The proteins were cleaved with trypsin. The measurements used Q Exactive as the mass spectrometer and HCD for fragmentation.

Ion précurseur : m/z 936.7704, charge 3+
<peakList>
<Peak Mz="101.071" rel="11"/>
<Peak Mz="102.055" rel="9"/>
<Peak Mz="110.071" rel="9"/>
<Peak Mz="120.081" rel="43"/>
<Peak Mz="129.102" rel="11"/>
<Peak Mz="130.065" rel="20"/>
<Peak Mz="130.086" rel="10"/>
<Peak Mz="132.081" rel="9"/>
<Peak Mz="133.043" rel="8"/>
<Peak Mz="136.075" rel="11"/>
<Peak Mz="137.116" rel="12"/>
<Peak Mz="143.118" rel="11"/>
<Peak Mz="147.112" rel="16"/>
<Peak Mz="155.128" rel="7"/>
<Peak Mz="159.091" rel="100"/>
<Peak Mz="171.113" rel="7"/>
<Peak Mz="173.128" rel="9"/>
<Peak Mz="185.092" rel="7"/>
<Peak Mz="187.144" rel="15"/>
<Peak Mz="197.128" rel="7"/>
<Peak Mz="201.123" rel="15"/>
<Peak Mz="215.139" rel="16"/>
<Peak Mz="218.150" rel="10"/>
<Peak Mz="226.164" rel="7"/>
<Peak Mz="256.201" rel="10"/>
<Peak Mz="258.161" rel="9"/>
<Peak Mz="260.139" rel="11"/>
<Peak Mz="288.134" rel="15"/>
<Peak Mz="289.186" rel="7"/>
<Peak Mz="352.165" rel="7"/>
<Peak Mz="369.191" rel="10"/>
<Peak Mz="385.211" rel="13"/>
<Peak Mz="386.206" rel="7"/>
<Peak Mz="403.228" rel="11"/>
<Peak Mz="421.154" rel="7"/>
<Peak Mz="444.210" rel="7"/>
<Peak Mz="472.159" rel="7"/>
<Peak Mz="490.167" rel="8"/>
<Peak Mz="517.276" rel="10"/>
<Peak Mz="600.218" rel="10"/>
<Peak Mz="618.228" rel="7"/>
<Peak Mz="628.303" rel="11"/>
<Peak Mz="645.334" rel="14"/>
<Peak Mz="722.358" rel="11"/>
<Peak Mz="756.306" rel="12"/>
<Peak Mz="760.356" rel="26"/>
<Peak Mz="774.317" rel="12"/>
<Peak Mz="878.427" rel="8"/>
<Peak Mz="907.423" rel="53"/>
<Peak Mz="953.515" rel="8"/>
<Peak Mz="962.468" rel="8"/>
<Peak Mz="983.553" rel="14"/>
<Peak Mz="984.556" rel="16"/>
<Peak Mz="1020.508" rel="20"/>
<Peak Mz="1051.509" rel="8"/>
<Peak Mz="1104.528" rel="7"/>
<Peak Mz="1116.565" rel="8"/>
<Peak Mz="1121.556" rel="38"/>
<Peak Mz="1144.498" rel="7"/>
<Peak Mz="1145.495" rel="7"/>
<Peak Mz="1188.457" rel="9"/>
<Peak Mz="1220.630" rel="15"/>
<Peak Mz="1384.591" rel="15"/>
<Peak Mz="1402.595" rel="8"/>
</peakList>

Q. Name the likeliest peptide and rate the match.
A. SGGC[Carbamidomethyl]GAGAGVGGGN[Deamidated]GALTWVTLFDQNNAAK, probability 0.90

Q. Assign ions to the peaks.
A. 101.071 = imm. Q, 120.081 = imm. F, 129.102 = y1-H2O+, 130.086 = y1-NH3+, 133.043 = imm. C(cam), 147.112 = y1+, 159.091 = imm. W, 187.144 = LT-CO internal, 197.128 = LT-H2O internal, 201.123 = y2-NH3+, 215.139 = LT internal, 218.150 = y2+, 260.139 = TW-CO internal, 288.134 = TW internal, 289.186 = y3+, 386.206 = y4-NH3+, 403.228 = y4+, 472.159 = b6-H2O+, 490.167 = b6+, 517.276 = y5+, 600.218 = b8-H2O+, 618.228 = b8+, 628.303 = y6-NH3+, 645.334 = y6+, 756.306 = b10-H2O+, 760.356 = y7+, 774.317 = b10+, 907.423 = y8+, 1020.508 = y9+, 1104.528 = y10-NH3+, 1121.556 = y10+, 1188.457 = b16+, 1220.630 = y11+, 1384.591 = b18-H2O+, 1402.595 = b18+

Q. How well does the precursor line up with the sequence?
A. Since the calculated m/z is 936.7717, the error works out to -1.4 ppm.

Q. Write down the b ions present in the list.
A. b6, b8, b10, b16 and b18.

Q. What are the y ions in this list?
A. y1, y2, y3, y4, y5, y6, y7, y8, y9, y10 and y11.

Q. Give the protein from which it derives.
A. DNA topoisomerase 2-beta (TOP2B, Q02880), residues 4 to 33.